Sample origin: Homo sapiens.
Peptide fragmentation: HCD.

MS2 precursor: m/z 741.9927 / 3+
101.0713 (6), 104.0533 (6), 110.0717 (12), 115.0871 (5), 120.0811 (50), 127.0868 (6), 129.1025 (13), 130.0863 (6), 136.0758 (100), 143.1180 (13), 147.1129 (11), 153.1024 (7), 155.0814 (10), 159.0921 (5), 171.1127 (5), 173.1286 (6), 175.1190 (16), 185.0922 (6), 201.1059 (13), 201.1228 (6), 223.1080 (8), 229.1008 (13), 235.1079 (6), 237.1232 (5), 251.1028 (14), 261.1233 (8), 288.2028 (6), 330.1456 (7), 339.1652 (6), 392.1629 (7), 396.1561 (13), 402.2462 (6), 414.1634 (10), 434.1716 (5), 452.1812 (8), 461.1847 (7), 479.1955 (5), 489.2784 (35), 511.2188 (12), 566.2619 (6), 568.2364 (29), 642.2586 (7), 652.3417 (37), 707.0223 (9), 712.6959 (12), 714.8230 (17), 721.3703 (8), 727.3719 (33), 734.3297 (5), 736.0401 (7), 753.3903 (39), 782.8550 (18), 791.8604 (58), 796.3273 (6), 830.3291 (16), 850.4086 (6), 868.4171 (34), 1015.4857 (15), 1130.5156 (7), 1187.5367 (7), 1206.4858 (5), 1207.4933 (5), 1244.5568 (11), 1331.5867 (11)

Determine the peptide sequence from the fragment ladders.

The precursor m/z of 741.9927 at charge 3+ translates to a neutral mass of 2222.956 Da.

For the y series, read from the C-terminus and start from water plus a proton (19.018):
y1 175.1190: +156.1012 = R
y2 288.2028: +113.0838 = L/I
y3 402.2462: +114.0434 = N
y4 489.2784: +87.0322 = S
y5 652.3417: +163.0633 = Y
y6 753.3903: +101.0486 = T
y7 868.4171: +115.0268 = D
y8 1015.4857: +147.0686 = F
y9 1130.5156: +115.0299 = D
y10 1187.5367: +57.0211 = G
y11 1244.5568: +57.0201 = G
y12 1331.5867: +87.0299 = S
MH+ - last y ion: 892.38 = a gap that this step does not resolve

b-ion series, N-terminus onward, starting at 1.007 (a proton):
b2 251.1028: +250.0955 = a gap (could be S + Y, in either order)
b3 414.1634: +163.0606 = Y
b4 511.2188: +97.0554 = P
b5 642.2586: +131.0398 = M
b7 796.3273: +154.0687 = a gap (could be G + P, in either order)

From b 796.3273, y 1331.5867 and the neutral mass: 97.06 = P

That gives [250.0955 Da]YPM[154.0687 Da]PSGGDFDTYSNLR; these steps do not settle the rest. Leu and Ile weigh the same, so both are written L.

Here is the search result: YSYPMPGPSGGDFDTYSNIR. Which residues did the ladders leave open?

The gap of 250.0955 is YS, calculated 250.095.
The gap of 154.0687 is PG, calculated 154.074.
Whole peptide: calculated 2222.958 Da, measured 2222.956.

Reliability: confident, 99%
Fragment annotation:
- 136.0758: imm Y
- 791.8604: y(15)++
- 120.0811: imm F
- 753.3903: y(6)
- 652.3417: y(5)
- 489.2784: y(4)
- 868.4171: y(7)
- 782.8550: y(15)-H2O++
- 714.8230: y(13)++
- 175.1190: y(1)
- 1015.4857: y(8)
- 251.1028: b(2)
- 201.1059: int. PM-CO
- 396.1561: b(3)-H2O
- 229.1008: int. PM
- 511.2188: b(4)
- 1331.5867: y(12)
- 1244.5568: y(11)
- 155.0814: int. PG
- 414.1634: b(3)
- 223.1080: a(2)
- 261.1233: int. YP
- 392.1629: int. YPM
- 1187.5367: y(10)
- 1130.5156: y(9)
- 642.2586: b(5)
- 796.3273: b(7)
- 402.2462: y(3)
- 850.4086: y(7)-H2O
- 288.2028: y(2)
- 339.1652: int. PGPS
- 104.0533: imm M
- 185.0922: int. PS
- 127.0868: int. PG-CO
- 734.3297: y(14)-H2O++
- 479.1955: int. SYPM